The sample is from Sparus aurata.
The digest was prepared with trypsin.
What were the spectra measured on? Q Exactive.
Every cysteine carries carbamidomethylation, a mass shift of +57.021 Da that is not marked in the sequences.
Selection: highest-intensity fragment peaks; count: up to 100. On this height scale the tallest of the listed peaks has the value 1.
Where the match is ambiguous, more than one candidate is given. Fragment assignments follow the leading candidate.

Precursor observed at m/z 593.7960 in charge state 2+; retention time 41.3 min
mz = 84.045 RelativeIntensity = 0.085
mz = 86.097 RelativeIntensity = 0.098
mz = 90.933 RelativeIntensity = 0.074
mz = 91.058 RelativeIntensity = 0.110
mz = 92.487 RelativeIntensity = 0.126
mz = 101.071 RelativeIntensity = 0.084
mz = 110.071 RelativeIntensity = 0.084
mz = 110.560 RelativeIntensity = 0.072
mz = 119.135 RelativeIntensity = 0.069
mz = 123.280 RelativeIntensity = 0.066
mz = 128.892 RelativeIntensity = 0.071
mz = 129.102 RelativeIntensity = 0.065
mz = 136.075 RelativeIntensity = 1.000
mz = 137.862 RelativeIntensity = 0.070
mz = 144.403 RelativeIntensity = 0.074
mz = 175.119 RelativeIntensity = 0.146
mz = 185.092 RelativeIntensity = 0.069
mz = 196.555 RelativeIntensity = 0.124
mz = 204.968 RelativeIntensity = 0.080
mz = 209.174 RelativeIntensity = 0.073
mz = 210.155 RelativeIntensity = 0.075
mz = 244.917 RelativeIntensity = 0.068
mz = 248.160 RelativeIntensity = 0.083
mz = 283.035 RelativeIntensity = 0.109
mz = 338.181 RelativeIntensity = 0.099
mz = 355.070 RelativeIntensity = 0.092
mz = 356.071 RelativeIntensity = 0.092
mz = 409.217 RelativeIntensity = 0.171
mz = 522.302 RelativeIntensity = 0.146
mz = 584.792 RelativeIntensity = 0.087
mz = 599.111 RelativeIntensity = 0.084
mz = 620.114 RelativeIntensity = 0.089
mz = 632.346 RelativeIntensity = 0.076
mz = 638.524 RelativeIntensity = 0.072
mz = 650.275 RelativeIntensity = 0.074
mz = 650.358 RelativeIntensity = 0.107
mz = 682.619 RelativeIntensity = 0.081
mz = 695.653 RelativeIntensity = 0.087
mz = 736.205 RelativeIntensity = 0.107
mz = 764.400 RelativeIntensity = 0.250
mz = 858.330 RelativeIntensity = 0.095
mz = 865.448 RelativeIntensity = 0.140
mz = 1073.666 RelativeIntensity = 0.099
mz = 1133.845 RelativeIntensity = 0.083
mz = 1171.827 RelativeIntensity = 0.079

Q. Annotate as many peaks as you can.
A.
m/z 84.045: immonium Q-17
m/z 86.097: immonium L/I
m/z 101.071: immonium Q
m/z 136.075: immonium Y
m/z 175.119: y1
m/z 338.181: y2
m/z 409.217: y3
m/z 522.302: y4
m/z 584.792: parent-18^2+
m/z 650.358: y5
m/z 764.400: y6
m/z 865.448: y7

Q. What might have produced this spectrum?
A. TGYTNQLAYR
Probability: 99%
Not ruled out: none close

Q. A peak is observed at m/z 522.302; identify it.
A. m/z 522.302 is assigned as y4, that is, the last 4 residues (LAYR), charge 1+.

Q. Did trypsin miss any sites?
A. Zero missed sites.

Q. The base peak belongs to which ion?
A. At m/z 136.075: immonium Y, corresponding to the immonium ion of tyrosine.